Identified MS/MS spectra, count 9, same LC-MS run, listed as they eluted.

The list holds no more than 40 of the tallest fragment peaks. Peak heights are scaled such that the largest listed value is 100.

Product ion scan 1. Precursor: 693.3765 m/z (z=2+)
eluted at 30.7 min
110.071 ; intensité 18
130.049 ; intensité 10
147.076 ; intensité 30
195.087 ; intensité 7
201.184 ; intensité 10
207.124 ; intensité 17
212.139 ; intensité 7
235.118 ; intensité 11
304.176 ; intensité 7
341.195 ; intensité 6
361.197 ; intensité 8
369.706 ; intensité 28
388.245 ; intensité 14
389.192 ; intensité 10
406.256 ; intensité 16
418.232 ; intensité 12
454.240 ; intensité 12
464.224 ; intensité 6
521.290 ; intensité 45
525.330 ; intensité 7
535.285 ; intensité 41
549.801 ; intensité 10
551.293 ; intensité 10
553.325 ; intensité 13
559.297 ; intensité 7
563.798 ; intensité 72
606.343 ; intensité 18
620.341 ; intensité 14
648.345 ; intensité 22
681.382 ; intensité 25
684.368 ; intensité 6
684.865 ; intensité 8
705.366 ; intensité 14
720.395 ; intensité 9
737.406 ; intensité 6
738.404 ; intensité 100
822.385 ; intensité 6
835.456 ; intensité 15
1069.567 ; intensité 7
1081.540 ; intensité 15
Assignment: (itraq8)-TFQGPPHGIQ (confidence 99%)
Mods: an iTRAQ 8-plex tag on the N-terminus | Molecular formula: C56[13C]7H96N17[15N]O17 | Matched intensity: 71% | Termini: one end was not made by the enzyme
Identified fragments: 738.404 -> b(4) | 563.798 -> b(8)++ | 535.285 -> b(7)++ | 147.076 -> y(1) | 681.382 -> b(3) | 648.345 -> y(6) | 110.071 -> imm H | 207.124 -> int PH-CO | 406.256 -> b(1) | 835.456 -> b(5) | 620.341 -> b(9)++ | 705.366 -> y(7) | 553.325 -> b(2) | 454.240 -> y(4) | 235.118 -> int PH | 130.049 -> y(1)-NH3 | 389.192 -> int GPPH | 551.293 -> y(5) | 720.395 -> b(4)-H2O | 684.865 -> precursor-NH3++ | 1069.567 -> b(7) | 525.330 -> a(2) | 195.087 -> int HG | 684.368 -> precursor-H2O++

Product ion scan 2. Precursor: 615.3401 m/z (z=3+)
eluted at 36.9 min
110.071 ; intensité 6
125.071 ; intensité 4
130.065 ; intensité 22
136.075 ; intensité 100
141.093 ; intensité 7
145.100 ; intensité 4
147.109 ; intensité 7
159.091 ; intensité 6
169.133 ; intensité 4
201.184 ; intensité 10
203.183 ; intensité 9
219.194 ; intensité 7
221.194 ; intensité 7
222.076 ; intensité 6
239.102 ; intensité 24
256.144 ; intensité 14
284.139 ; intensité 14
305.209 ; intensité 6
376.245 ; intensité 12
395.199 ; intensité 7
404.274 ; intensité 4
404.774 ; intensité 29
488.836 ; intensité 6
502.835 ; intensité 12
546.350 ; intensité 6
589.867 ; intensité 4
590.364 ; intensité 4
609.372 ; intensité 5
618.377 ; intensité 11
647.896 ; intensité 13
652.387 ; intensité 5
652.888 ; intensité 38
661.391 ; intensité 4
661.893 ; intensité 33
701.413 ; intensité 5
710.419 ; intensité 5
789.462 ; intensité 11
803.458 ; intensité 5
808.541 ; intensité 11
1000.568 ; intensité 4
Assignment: (itraq8)-AK(itraq8)PVSSGSPWYG (confidence 99%)
Mods: an iTRAQ 8-plex tag on the N-terminus and an iTRAQ 8-plex tag on K2 | Molecular formula: C71[13C]14H130N20[15N]2O23 | Matched intensity: 70% | Termini: one end was not made by the enzyme
Identified fragments: 136.075 -> imm Y | 652.888 -> b(8)-H2O++ | 661.893 -> b(8)++ | 404.774 -> b(2)++ | 239.102 -> y(2) | 256.144 -> int PW-CO | 284.139 -> int PW | 376.245 -> b(1) | 502.835 -> b(4)++ | 808.541 -> b(2) | 618.377 -> b(7)++ | 546.350 -> b(5)++ | 159.091 -> imm W | 305.209 -> intact tag | 701.413 -> b(9)-H2O++ | 803.458 -> b(10)++ | 609.372 -> b(7)-H2O++ | 710.419 -> b(9)++ | 590.364 -> b(6)++ M+1 | 589.867 -> b(6)++

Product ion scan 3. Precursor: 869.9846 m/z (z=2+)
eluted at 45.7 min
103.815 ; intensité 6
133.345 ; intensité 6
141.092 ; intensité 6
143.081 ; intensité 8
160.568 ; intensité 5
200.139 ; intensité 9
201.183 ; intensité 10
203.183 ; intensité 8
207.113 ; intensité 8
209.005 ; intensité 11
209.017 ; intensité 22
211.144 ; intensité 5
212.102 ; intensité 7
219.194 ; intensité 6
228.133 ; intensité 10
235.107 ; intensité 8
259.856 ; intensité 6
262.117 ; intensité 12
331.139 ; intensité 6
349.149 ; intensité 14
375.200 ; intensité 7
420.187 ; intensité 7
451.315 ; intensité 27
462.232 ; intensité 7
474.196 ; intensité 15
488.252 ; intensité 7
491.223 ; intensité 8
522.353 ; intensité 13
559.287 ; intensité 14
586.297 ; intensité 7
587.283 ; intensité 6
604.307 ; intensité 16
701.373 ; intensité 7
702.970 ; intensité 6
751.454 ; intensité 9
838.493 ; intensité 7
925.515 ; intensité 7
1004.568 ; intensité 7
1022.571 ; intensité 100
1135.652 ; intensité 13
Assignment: AASFNIIPSSTGAAK(itraq8) (confidence 99%)
Mods: an iTRAQ 8-plex tag on K15 | Molecular formula: C70[13C]7H127N20[15N]O24 | Matched intensity: 74%
Identified fragments: 1022.571 -> y(8) | 451.315 -> y(1) | 604.307 -> b(6) | 474.196 -> b(5)-NH3 | 349.149 -> int SFN | 522.353 -> y(2) | 1135.652 -> y(9) | 262.117 -> int FN | 228.133 -> int NI | 751.454 -> y(5) | 200.139 -> int NI-CO | 491.223 -> b(5) | 207.113 -> int SF-CO | 143.081 -> b(2) | 235.107 -> int SF | 375.200 -> int FNI | 838.493 -> y(6) | 1004.568 -> y(8)-H2O | 420.187 -> int ASFN | 925.515 -> y(7) | 462.232 -> int SFNI | 212.102 -> b(3)-H2O | 586.297 -> b(6)-H2O | 331.139 -> int SFN-H2O | 587.283 -> b(6)-NH3 | 211.144 -> int IP

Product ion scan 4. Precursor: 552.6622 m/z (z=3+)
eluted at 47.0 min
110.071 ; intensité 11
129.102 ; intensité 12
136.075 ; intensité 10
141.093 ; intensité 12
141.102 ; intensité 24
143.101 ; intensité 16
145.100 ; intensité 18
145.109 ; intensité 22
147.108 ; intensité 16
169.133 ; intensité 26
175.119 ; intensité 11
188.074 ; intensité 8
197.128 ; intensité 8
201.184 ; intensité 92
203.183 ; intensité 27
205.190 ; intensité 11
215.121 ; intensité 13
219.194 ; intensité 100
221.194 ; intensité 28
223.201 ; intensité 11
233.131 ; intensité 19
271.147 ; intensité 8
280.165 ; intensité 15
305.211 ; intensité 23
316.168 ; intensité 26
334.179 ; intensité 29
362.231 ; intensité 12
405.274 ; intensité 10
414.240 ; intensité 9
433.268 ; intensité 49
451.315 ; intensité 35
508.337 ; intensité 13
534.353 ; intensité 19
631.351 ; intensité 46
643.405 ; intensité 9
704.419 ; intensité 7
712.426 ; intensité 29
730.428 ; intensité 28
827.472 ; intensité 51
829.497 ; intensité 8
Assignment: (itraq8)-GAPLSVPVGGATLGR (confidence 99%)
Mods: an iTRAQ 8-plex tag on the N-terminus | Molecular formula: C66[13C]7H126N21[15N]O21 | Matched intensity: 32% | Termini: one end was not made by the enzyme
Identified fragments: 827.472 -> y(9) | 433.268 -> b(2) | 631.351 -> y(7) | 712.426 -> b(5)-H2O | 730.428 -> b(5) | 305.211 -> intact tag | 215.121 -> y(4)-NH3++ | 362.231 -> b(1) | 175.119 -> y(1) | 405.274 -> a(2) | 643.405 -> b(4) | 414.240 -> y(9)++ | 829.497 -> b(6)

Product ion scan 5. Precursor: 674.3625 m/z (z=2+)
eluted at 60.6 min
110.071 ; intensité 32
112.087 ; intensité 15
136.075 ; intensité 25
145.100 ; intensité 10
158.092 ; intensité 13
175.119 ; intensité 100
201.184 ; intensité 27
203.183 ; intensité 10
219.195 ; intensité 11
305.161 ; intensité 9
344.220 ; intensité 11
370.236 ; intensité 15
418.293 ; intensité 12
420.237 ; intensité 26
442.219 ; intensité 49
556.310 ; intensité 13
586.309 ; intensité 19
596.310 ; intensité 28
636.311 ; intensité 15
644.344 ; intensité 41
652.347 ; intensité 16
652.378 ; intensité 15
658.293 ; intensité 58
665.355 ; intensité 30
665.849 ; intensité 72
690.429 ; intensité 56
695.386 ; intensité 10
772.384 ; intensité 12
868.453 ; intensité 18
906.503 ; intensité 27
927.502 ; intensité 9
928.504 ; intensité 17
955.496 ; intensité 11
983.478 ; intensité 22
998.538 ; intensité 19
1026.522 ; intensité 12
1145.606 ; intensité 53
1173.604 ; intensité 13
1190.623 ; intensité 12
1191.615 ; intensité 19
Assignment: (itraq8)-DTDILAAFR with a sodium ion in place of a proton (+21.982 Da); the site is not settled (confidence 90%)
Identified fragments: 175.119 -> y(1) | 665.849 -> precursor-NH3++ | 658.293 -> b(3) | 690.429 -> y(6) | 1145.606 -> a(8) | 442.219 -> b(1) | 665.355 -> precursor-H2O++ | 906.503 -> y(8) | 998.538 -> a(7) | 112.087 -> imm R-NH3 | 1173.604 -> b(8) | 158.092 -> y(1)-NH3 | 1026.522 -> b(7) | 955.496 -> b(6) | 305.161 -> y(2)-NH3 | 927.502 -> a(6)

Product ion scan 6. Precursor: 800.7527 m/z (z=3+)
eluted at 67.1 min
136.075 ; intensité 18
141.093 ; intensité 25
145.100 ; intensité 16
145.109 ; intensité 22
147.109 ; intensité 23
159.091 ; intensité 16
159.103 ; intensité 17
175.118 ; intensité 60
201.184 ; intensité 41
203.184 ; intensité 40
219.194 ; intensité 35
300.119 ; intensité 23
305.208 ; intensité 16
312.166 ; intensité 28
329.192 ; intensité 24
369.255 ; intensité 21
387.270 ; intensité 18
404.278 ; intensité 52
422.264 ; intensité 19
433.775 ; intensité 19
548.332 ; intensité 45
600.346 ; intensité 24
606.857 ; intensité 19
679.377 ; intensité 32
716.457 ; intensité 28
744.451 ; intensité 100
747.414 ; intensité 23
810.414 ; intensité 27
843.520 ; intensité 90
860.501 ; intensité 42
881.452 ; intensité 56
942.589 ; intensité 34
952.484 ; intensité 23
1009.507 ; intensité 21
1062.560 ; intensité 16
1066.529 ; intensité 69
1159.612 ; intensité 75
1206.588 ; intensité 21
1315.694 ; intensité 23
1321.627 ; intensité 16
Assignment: (itraq8)-VSGPVVVADGM(ox)GGAAMYELVR as its M+2 isotope (confidence 99%)
Mods: an iTRAQ 8-plex tag on the N-terminus and oxidation on M11 | Molecular formula: C97[13C]7H172N27[15N]O32S2 | Matched intensity: 54%
Identified fragments: 744.451 -> b(5) | 843.520 -> b(6) | 1066.529 -> y(10) | 175.118 -> y(1) | 881.452 -> y(7) | 404.278 -> b(1) | 548.332 -> b(3) | 942.589 -> b(7) | 679.377 -> y(5) | 716.457 -> a(5) | 810.414 -> y(6) | 952.484 -> y(8) | 1009.507 -> y(9) | 1206.588 -> y(12)-CH4SO | 136.075 -> imm Y | 387.270 -> y(3) | 305.208 -> intact tag

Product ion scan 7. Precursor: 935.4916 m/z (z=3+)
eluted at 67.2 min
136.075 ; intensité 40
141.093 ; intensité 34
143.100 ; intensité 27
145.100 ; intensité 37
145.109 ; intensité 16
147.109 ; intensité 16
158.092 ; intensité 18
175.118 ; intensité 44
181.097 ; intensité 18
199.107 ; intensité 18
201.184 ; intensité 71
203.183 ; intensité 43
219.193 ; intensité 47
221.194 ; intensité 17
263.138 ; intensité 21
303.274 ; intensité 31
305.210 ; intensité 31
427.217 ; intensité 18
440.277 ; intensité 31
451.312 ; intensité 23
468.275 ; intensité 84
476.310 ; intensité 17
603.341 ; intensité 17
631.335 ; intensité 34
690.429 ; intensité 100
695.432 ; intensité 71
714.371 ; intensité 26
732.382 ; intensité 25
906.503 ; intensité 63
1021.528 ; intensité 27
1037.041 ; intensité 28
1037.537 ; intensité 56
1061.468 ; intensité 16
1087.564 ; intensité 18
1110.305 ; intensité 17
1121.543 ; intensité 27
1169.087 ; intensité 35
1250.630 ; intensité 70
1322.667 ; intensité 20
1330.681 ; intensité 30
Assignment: (itraq8)-YYTPEYETK(itraq8)DTDILAAFR (confidence 90%)
Mods: an iTRAQ 8-plex tag on the N-terminus and an iTRAQ 8-plex tag on K9 | Molecular formula: C115[13C]14H194N28[15N]2O39 | Matched intensity: 54% | Termini: one end was not made by the enzyme
Identified fragments: 690.429 -> y(6) | 468.275 -> b(1) | 906.503 -> y(8) | 1037.537 -> y(15)++ M+1 | 175.118 -> y(1) | 136.075 -> imm Y | 1169.087 -> y(17)++ | 631.335 -> b(2) | 440.277 -> a(1) | 305.210 -> intact tag | 1037.041 -> y(15)++ | 1121.543 -> b(6) | 1021.528 -> y(9) | 714.371 -> b(3)-H2O | 732.382 -> b(3) | 158.092 -> y(1)-NH3 | 1087.564 -> y(16)++ | 199.107 -> int TP | 181.097 -> int TP-H2O | 603.341 -> a(2)

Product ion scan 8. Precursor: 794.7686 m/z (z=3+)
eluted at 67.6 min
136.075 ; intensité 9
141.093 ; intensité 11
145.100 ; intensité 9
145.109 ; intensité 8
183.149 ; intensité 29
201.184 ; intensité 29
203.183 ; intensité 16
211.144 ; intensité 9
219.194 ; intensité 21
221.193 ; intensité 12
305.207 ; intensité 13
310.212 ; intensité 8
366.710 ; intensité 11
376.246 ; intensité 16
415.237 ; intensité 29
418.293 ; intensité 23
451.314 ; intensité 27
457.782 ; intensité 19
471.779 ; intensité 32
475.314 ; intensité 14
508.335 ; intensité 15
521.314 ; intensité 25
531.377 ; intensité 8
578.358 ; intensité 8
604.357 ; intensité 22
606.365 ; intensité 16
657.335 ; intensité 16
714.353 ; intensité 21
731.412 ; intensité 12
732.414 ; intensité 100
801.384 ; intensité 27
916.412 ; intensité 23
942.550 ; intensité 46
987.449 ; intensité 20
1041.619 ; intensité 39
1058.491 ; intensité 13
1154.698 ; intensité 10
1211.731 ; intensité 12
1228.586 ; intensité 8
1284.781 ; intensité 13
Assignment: (itraq8)-AVEQPIVIGLAADSGC(mmts)GK(itraq8) (confidence 99%)
Mods: an iTRAQ 8-plex tag on the N-terminus, methylthio (MMTS) blocking on C16 and an iTRAQ 8-plex tag on K18 | Molecular formula: C89[13C]14H176N26[15N]2O31S2 | Matched intensity: 59% | Termini: one end was not made by the enzyme
Identified fragments: 732.414 -> b(4) | 942.550 -> b(6) | 1041.619 -> b(7) | 183.149 -> int PI-CO | 451.314 -> y(1) | 801.384 -> y(5) | 916.412 -> y(6) | 604.357 -> b(3) | 714.353 -> y(4) | 987.449 -> y(7) | 657.335 -> y(3) | 376.246 -> b(1) | 508.335 -> y(2) | 475.314 -> b(2) | 1058.491 -> y(8) | 1211.731 -> b(9) | 1154.698 -> b(8) | 211.144 -> int PI | 1228.586 -> y(10) | 310.212 -> int PIV

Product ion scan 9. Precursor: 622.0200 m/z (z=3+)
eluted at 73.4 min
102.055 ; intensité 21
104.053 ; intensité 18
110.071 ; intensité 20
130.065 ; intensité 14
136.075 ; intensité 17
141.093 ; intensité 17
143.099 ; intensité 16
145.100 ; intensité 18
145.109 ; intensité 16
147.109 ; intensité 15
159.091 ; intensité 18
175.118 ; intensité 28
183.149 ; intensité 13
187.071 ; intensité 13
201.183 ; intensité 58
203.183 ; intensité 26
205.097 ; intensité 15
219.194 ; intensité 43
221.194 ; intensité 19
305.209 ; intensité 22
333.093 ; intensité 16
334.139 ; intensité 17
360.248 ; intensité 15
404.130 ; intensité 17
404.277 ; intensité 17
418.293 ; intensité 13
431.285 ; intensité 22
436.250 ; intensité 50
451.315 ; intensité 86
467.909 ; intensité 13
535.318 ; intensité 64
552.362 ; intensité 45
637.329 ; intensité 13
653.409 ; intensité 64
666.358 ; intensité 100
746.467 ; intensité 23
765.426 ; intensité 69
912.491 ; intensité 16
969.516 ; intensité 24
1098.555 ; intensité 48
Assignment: (itraq8)-MVMVFGEITTK(itraq8) (confidence 99%)
Mods: an iTRAQ 8-plex tag on the N-terminus and an iTRAQ 8-plex tag on K11 | Molecular formula: C70[13C]14H142N18[15N]2O22S2 | Matched intensity: 58% | Termini: one end was not made by the enzyme
Identified fragments: 666.358 -> b(3) | 451.315 -> y(1) | 765.426 -> b(4) | 535.318 -> b(2) | 653.409 -> y(3) | 436.250 -> b(1) | 1098.555 -> b(7) | 552.362 -> y(2) | 969.516 -> b(6) | 305.209 -> intact tag | 102.055 -> imm E | 104.053 -> imm M | 334.139 -> int FGE | 912.491 -> b(5) | 205.097 -> int FG | 187.071 -> int GE

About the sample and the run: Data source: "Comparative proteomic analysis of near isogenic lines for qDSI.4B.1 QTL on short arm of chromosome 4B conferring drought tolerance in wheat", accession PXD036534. Biological source: Triticum aestivum. Experimental condition: strain: near-isogenic line pair qDSI.4B.1-8; material: flag leaf; time: 7 days after anthesis; fraction: 8. The enzyme used for digestion was trypsin. The measurements were made on Q Exactive HF.